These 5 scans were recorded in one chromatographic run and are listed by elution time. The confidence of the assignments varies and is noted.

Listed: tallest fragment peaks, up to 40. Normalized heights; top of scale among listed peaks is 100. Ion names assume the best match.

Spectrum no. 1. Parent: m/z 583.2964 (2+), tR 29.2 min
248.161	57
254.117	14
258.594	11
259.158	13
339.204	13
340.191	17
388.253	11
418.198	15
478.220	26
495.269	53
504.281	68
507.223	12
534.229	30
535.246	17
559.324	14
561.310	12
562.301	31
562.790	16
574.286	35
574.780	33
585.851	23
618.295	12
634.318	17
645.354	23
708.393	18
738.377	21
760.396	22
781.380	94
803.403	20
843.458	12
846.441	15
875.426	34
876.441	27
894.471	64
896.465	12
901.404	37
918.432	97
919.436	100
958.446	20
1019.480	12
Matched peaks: y2+ +TK at 248.16, y4+ +DD at 478.22, y5+ +R at 634.32, y6+ +F at 781.38, y7+ +L at 894.47, y8++ +L at 504.28, b6+ at 803.40, b7+ +D at 918.43, b8+ +T at 1019.48, y8-H2O++ at 495.27, b2-H2O+ at 254.12, b7-NH3+ at 901.40, prec-H2O++ at 574.29, prec-NH3++ at 574.78, FRDD internal at 534.23, b7+ isotope at 919.44
Hits:
#1 (+43.01)-DLLFRDDTK [0.85]

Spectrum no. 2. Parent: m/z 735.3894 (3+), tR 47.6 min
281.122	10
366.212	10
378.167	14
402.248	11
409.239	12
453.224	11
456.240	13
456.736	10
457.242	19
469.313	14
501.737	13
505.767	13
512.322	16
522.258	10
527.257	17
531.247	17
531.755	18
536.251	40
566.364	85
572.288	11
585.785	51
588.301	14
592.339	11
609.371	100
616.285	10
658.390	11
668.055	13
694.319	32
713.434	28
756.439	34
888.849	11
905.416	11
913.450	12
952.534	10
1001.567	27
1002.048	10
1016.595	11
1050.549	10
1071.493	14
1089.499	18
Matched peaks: y4+ at 512.32, y5+ +P at 609.37, y6+ +F at 756.44, y8+ +FI at 1016.60, b6+ at 694.32, b9+ +PGG at 905.42, b11+ +PS at 1089.50, y5-NH3+ at 592.34, b11-H2O+ at 1071.49, PPK(+43.01) internal at 366.21
Hits:
#1 C(+57.02)PPPELPGGPSVFIFPPK(+43.01)PK [0.30]
#2 C(+57.02)PPPELPGGPSVFIFPPKPK(+43.01) [0.10]
The peaks do not settle the modification site.

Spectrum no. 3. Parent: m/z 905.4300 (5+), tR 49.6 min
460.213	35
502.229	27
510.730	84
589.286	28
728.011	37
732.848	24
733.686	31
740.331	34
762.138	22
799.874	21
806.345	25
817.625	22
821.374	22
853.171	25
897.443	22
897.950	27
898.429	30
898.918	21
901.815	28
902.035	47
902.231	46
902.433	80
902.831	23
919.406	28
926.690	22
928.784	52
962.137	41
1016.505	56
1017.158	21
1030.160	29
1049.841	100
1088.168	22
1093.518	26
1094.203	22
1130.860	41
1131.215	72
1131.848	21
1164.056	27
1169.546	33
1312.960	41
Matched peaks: none made
Hits: unassigned

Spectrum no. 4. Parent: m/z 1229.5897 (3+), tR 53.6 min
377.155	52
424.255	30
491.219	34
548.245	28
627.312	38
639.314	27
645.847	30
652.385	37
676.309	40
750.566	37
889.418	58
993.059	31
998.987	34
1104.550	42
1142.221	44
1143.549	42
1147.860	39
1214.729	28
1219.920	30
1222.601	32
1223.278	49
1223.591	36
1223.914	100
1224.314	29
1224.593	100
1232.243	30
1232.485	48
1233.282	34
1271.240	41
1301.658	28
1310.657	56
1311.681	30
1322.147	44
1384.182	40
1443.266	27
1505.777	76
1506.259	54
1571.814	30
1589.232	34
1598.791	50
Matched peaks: y5+ at 627.31, y16++ at 998.99, y22++ at 1310.66, y23++ +F at 1384.18, y25++ +EN at 1505.78, y27++ +GE at 1598.79, b4+ at 491.22, b5+ +G at 548.25, y22-H2O++ at 1301.66, prec-H2O+++ at 1223.59, prec-NH3+++ at 1223.91
Hits:
#1 FN(+0.98)DLGEENFQGLVLIAFSQYLQQC(+57.02)PFDEHVK [0.35]
#2 FNDLGEENFQGLVLIAFSQYLQQC(+57.02)PFDEHVK isolated at M+1 [0.15]
#3 FNDLGEEN(+0.98)FQGLVLIAFSQYLQQC(+57.02)PFDEHVK [0.05]

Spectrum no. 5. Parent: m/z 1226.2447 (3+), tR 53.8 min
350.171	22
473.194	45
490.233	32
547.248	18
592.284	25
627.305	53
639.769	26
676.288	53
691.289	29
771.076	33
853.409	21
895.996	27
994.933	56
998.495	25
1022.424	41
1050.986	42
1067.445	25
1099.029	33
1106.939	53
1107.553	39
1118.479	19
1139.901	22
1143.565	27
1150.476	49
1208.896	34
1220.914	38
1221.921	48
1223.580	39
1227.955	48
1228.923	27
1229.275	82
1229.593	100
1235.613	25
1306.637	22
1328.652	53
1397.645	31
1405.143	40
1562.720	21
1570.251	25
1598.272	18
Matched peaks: y5+ at 627.31, y8+ +C(+47.98)PF at 1022.42, y9+ +Q at 1150.48, y10++ +Q at 639.77, y17++ at 1050.99, b4+ at 490.23, b5+ +G at 547.25, b6+ +E at 676.29, y7-H2O+ at 853.41, y18-NH3++ at 1099.03, b4-NH3+ at 473.19
Hits:
#1 FNDLGEENFQGLVLIAFSQYLQQC(+47.98)PFDEHVK [0.35]

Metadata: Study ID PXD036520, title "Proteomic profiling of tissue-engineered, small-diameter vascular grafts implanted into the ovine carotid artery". Organism: Ovis aries. Proteomic profiling of biodegradable small-diameter tissue-engineered vascular grafts explanted from the sheep carotid artery after long-term implantation, to find molecular signatures of graft remodelling or failure. Grafts are compared with intact contralateral carotid arteries from the same animals. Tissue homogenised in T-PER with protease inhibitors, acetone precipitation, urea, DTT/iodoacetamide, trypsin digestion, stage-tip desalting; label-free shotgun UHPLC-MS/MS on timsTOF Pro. The peptides result from digestion with trypsin. The instrument was timsTOF Pro.